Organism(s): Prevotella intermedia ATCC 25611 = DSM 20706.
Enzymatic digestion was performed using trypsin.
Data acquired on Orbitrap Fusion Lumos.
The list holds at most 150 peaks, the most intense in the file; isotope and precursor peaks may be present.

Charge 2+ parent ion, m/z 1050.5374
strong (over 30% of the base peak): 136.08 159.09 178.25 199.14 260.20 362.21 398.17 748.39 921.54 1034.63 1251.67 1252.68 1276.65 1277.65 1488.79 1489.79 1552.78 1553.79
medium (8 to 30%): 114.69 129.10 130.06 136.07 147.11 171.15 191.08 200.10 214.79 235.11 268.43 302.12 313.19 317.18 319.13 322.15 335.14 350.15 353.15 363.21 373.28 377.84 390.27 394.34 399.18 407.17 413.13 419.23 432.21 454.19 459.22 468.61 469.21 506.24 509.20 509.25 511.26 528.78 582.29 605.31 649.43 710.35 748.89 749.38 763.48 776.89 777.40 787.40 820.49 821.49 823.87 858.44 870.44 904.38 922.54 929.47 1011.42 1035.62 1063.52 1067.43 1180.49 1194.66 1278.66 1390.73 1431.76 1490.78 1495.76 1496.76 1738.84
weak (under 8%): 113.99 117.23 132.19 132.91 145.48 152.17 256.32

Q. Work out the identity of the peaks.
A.
mz,ion
129.10,y1-18
136.08,immonium Y
147.11,y1
159.09,immonium W
171.15,a2
199.14,b2
260.20,y2
302.12,int GPM[Oxidation]
322.15,int YW-28
335.14,int GNY
350.15,int YW
362.21,b3
363.21,b3 isotope
373.28,y3
407.17,int YWG
506.24,int VYWG
605.31,b5
649.43,y5
748.39,y13(2+)
748.89,y13(2+) isotope
749.38,y13(2+) 2nd isotope
763.48,y6
776.89,y14(2+)
777.40,y14(2+) isotope
820.49,y7
821.49,y7 isotope
921.54,y8
922.54,y8 isotope
1034.63,y9
1194.66,y10
1251.67,y11
1252.68,y11 isotope
1431.76,y13-64
1488.79,y14-64
1489.79,y14-64 isotope
1490.78,y14-64 2nd isotope
1495.76,y13
1496.76,y13 isotope
1552.78,y14
1553.79,y14 isotope

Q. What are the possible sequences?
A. VVYWGPM[Oxidation]GC[Carbamidomethyl]LTGNYLILK, almost certain, 99%
Probable second peptide in the scan: AYYLAQIPFTAEQLAASNK (2+, m/z 1050.04): b2 235.11, b3 398.17, b4 511.26, b5 582.29, b6 710.35, y12 1276.65